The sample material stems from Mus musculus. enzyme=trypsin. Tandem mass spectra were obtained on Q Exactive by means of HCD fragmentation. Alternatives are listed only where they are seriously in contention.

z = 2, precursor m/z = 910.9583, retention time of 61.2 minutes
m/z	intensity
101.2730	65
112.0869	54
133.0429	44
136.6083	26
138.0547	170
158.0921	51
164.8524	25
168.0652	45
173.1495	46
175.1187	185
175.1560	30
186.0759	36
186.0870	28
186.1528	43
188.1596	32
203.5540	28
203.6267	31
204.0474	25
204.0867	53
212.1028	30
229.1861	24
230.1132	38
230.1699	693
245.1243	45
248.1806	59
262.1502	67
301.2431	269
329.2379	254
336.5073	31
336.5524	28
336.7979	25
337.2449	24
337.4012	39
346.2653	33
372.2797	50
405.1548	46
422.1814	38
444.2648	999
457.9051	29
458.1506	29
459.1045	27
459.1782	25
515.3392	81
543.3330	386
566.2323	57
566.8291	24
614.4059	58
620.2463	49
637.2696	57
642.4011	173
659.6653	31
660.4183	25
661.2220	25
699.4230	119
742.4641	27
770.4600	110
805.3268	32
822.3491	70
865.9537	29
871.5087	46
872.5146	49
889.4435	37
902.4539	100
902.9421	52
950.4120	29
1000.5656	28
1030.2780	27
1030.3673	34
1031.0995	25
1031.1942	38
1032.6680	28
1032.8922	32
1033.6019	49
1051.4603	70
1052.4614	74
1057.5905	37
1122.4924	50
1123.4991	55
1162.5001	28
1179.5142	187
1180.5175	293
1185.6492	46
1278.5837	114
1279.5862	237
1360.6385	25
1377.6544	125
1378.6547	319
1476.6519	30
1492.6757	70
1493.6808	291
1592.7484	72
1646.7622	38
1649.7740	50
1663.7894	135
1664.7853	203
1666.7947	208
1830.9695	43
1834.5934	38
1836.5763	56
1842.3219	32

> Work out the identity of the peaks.
Imm-R-NH3 112.0869, Imm-C(cam) 133.0429, y1-NH3 158.0921, y1 175.1187, int QG 186.0870, int TQ-H2O 212.1028, int TQ 230.1132, intact tag 230.1699, y2-NH3 245.1243, y2 262.1502, a1 301.2431, b1 329.2379, y3-NH3 405.1548, y3 422.1814, b2 444.2648, a3 515.3392, b3 543.3330, y5 566.2323, a4 614.4059, y6-NH3 620.2463, y6 637.2696, b4 642.4011, b5 699.4230, a6 742.4641, b6 770.4600, y8-NH3 805.3268, y8 822.3491, b7 871.5087, b7+i 872.5146, y9 950.4120, y10 1051.4603, y10+i 1052.4614, y11 1122.4924, y11+i 1123.4991, y12 1179.5142, y13 1278.5837, y14 1377.6544, y15 1492.6757

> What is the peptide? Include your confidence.
(+229.16)-VDVVGATQGQAGSC(+57.02)SR
Estimated confidence: 99%
Alternative assignments: none

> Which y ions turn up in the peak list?
y1, y2, y3, y5, y6, y8, y9, y10, y11, y12, y13, y14 and y15.

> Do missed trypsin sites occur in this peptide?
Missed sites: 0.